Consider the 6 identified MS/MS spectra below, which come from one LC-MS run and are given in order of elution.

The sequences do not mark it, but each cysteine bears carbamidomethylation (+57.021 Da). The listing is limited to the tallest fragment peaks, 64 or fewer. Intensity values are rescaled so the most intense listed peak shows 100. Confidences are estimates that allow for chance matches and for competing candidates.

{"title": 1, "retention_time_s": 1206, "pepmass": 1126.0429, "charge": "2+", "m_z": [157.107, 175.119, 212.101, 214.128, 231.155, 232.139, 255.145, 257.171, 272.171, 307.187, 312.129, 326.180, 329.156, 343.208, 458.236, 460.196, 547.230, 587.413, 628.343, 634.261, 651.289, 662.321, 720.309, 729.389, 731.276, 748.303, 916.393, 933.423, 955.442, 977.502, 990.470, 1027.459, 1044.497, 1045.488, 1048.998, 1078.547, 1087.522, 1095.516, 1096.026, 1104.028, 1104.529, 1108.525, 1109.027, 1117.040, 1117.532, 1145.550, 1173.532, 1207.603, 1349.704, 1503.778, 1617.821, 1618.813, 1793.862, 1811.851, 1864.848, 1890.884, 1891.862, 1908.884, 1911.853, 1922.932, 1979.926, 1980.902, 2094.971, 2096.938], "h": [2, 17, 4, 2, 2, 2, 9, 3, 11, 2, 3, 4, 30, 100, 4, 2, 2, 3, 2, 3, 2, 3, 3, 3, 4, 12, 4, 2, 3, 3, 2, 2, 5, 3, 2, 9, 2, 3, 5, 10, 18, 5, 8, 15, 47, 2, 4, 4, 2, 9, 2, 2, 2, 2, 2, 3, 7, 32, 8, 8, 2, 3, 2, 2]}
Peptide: RGDMSSNPAKETFTTGLDAPR
Probability correct: 0.99
Calculated mass: 2250.0699 Da | Matched intensity: 79% | Species: Homo sapiens
Fragment annotation: 175.119 (y1) | 272.171 (y2) | 343.208 (y3) | 458.236 (y4) | 628.343 (y6) | 729.389 (y7) | 977.502 (y9) | 1078.547 (y10) | 1207.603 (y11) | 1503.778 (y14) | 1617.821 (y15) | 1922.932 (y18) | 2094.971 (y20) | 214.128 (b2) | 329.156 (b3) | 460.196 (b4) | 547.230 (b5) | 634.261 (b6) | 748.303 (b7) | 916.393 (b9) | 1044.497 (b10) | 1173.532 (b11) | 1793.862 (b17) | 1908.884 (b18) | 1979.926 (b19) | 990.470 (b19^2) | 157.107 (y1-H2O) | 255.145 (y2-NH3) | 326.180 (y3-NH3) | 312.129 (b3-NH3) | 731.276 (b7-NH3) | 1027.459 (b10-NH3) | 1890.884 (b18-H2O) | 1891.862 (b18-NH3) | 720.309 (a7) | 1117.040 (prec-H2O^2) | 1117.532 (prec-NH3^2) | 212.101 (internal-NP) | 1618.813 (y15 iso1)

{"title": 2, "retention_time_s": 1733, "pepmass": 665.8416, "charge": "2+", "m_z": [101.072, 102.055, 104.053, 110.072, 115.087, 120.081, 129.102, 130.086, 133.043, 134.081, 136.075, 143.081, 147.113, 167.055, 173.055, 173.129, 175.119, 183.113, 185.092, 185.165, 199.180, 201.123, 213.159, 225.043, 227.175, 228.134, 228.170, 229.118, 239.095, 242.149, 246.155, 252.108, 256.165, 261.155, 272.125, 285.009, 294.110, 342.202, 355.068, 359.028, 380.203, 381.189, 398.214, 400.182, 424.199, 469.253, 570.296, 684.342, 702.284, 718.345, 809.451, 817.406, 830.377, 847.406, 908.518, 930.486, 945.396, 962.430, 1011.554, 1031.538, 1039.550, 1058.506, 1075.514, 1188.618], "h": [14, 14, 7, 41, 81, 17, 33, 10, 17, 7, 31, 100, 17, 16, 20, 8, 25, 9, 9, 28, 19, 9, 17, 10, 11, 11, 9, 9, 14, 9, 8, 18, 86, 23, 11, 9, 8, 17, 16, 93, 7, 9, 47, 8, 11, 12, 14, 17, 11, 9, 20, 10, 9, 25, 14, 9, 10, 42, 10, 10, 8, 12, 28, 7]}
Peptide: [+43.0058]-VILDYNTAHNK
Probability correct: 0.99
Calculated mass: 1329.6677 Da | Matched intensity: 58% | Species: Homo sapiens
Fragment annotation: 147.113 (y1) | 261.155 (y2) | 398.214 (y3) | 469.253 (y4) | 570.296 (y5) | 684.342 (y6) | 847.406 (y7) | 962.430 (y8) | 1075.514 (y9) | 143.081 (b1) | 256.165 (b2) | 129.102 (y1-H2O) | 130.086 (y1-NH3) | 380.203 (y3-H2O) | 381.189 (y3-NH3) | 830.377 (y7-NH3) | 945.396 (y8-NH3) | 115.087 (a1) | 228.170 (a2) | 199.180 (internal-IL-CO) | 201.123 (internal-LD-CO) | 227.175 (internal-IL) | 229.118 (internal-LD) | 252.108 (internal-HN) | 342.202 (internal-ILD) | 110.072 (Imm-H) | 136.075 (Imm-Y)

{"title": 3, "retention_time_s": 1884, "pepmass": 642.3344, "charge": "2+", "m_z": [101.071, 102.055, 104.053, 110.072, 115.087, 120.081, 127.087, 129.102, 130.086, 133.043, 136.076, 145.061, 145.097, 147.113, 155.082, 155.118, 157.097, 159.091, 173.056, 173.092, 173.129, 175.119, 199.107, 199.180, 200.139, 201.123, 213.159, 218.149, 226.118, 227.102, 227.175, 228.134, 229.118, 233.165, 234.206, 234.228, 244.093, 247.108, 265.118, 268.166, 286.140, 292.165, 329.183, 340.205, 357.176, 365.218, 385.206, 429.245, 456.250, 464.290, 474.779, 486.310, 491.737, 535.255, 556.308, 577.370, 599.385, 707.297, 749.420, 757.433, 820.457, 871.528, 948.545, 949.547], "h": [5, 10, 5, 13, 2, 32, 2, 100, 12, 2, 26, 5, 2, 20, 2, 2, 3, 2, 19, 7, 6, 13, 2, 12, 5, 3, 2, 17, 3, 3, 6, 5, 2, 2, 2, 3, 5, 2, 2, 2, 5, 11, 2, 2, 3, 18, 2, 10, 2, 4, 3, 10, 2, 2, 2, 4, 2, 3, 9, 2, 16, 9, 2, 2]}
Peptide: [+43.0058]-EYKAGDLVFAK
Probability correct: 0.99
Calculated mass: 1282.6558 Da | Matched intensity: 66% | Species: Homo sapiens
Fragment annotation: 147.113 (y1) | 218.149 (y2) | 365.218 (y3) | 464.290 (y4) | 577.370 (y5) | 749.420 (y7) | 820.457 (y8) | 948.545 (y9) | 474.779 (y9^2) | 556.308 (y10^2) | 173.056 (b1) | 535.255 (b4) | 707.297 (b6) | 129.102 (y1-H2O) | 130.086 (y1-NH3) | 200.139 (y2-H2O) | 201.123 (y2-NH3) | 145.061 (a1) | 244.093 (internal-AGD) | 286.140 (internal-GDL) | 357.176 (internal-AGDL) | 385.206 (internal-GDLV) | 102.055 (Imm-E) | 120.081 (Imm-F) | 136.076 (Imm-Y) | 949.547 (y9 iso1)

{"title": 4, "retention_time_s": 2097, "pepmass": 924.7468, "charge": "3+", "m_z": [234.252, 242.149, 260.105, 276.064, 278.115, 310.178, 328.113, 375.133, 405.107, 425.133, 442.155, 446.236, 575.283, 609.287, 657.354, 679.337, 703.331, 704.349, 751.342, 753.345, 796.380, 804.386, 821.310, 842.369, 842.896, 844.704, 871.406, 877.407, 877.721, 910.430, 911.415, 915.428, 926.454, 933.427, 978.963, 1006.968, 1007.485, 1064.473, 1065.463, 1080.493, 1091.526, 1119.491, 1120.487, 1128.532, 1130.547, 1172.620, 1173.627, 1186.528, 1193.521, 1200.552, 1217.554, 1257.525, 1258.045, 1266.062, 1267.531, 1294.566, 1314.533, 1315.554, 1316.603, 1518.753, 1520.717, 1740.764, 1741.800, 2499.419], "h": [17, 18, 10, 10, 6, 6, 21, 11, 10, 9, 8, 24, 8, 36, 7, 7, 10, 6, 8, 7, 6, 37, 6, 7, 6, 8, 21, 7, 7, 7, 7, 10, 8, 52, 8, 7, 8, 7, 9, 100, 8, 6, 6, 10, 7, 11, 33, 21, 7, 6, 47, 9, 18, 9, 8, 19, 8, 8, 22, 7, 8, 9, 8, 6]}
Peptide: [+43.0058]-VVCDENGSKGYGFVHFETQEAAER
Probability correct: 0.99
Calculated mass: 2771.2246 Da | Matched intensity: 56% | Species: Homo sapiens
Fragment annotation: 446.236 (y4) | 575.283 (y5) | 703.331 (y6) | 804.386 (y7) | 933.427 (y8) | 1080.493 (y9) | 1217.554 (y10) | 609.287 (y10^2) | 1316.603 (y11) | 1520.717 (y13) | 1740.764 (y15) | 1006.968 (y18^2) | 1128.532 (y20^2) | 1266.062 (y22^2) | 242.149 (b2) | 915.428 (y8-H2O) | 1200.552 (y10-NH3) | 926.454 (y16-NH3^2) | 1257.525 (y22-NH3^2) | 911.415 (b16-H2O^2) | 260.105 (internal-VC) | 276.064 (internal-CD) | 278.115 (internal-GYG) | 375.133 (internal-VCD) | 405.107 (internal-CDE)

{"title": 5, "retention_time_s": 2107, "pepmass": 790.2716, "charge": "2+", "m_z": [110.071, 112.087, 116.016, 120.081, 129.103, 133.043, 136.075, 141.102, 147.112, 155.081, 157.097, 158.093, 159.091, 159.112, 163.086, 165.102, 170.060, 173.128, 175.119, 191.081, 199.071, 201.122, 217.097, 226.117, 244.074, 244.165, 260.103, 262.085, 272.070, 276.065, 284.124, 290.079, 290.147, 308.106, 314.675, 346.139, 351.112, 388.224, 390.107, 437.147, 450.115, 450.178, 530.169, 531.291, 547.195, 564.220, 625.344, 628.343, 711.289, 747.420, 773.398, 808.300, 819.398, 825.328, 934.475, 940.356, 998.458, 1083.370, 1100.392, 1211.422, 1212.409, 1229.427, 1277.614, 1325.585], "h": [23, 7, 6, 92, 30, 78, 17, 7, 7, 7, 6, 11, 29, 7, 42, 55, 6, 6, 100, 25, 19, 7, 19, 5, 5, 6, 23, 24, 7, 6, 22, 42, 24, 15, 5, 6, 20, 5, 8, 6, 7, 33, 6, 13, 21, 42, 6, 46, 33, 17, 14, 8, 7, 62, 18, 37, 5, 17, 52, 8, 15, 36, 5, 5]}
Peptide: [+43.0058]-FCECDNFNCDR
Probability correct: 0.99
Calculated mass: 1578.5286 Da | Matched intensity: 63% | Species: Homo sapiens
Fragment annotation: 175.119 (y1) | 290.147 (y2) | 450.178 (y3) | 564.220 (y4) | 711.289 (y5) | 825.328 (y6) | 940.356 (y7) | 1100.392 (y8) | 1229.427 (y9) | 191.081 (b1) | 351.112 (b2) | 158.093 (y1-NH3) | 547.195 (y4-NH3) | 808.300 (y6-NH3) | 1083.370 (y8-NH3) | 1211.422 (y9-H2O) | 1212.409 (y9-NH3) | 163.086 (a1) | 262.085 (internal-CE-CO) | 272.070 (internal-CE-H2O) | 276.065 (internal-CD) | 290.079 (internal-CE) | 390.107 (internal-CDN) | 112.087 (Imm-R-NH3) | 120.081 (Imm-F) | 133.043 (Imm-C(cam))

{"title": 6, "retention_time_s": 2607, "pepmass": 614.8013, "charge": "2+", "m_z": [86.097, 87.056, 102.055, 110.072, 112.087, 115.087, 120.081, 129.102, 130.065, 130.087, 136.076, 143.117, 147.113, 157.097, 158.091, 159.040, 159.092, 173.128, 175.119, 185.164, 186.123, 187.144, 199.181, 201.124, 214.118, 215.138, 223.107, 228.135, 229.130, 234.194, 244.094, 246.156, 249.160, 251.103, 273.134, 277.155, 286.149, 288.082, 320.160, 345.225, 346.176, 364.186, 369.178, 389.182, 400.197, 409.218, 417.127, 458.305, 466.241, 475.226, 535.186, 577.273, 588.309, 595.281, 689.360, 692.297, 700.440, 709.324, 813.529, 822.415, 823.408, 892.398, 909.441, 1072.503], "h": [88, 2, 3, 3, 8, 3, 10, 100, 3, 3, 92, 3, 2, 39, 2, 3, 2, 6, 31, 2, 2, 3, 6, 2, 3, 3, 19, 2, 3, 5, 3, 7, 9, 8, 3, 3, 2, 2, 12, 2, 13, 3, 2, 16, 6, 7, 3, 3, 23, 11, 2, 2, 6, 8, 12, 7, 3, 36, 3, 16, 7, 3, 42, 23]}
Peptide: [+43.0058]-IYSLNEGYAR
Probability correct: 0.99
Calculated mass: 1227.5884 Da | Matched intensity: 82% | Species: Homo sapiens
Fragment annotation: 175.119 (y1) | 246.156 (y2) | 409.218 (y3) | 466.241 (y4) | 595.281 (y5) | 709.324 (y6) | 822.415 (y7) | 909.441 (y8) | 1072.503 (y9) | 157.097 (b1) | 320.160 (b2) | 158.091 (y1-NH3) | 229.130 (y2-NH3) | 577.273 (y5-H2O) | 692.297 (y6-NH3) | 389.182 (b3-H2O) | 129.102 (a1) | 173.128 (internal-SL-CO) | 201.124 (internal-SL) | 223.107 (internal-YS-CO) | 228.135 (internal-LN) | 244.094 (internal-NE) | 251.103 (internal-YS) | 346.176 (internal-YSL-H2O) | 364.186 (internal-YSL) | 86.097 (Imm-L/I) | 87.056 (Imm-N) | 102.055 (Imm-E) | 112.087 (Imm-R-NH3) | 136.076 (Imm-Y)

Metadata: The sample was prepared from Homo sapiens. Conditions of this sample: material: lung tissue; clinical group: lung squamous cell carcinoma tumor; method: label-free LC-MS/MS, Q Exactive, basic reversed-phase fractionation; fraction: bRPLC fraction 12. The proteins underwent trypsin digestion. Spectra were acquired by HCD fragmentation.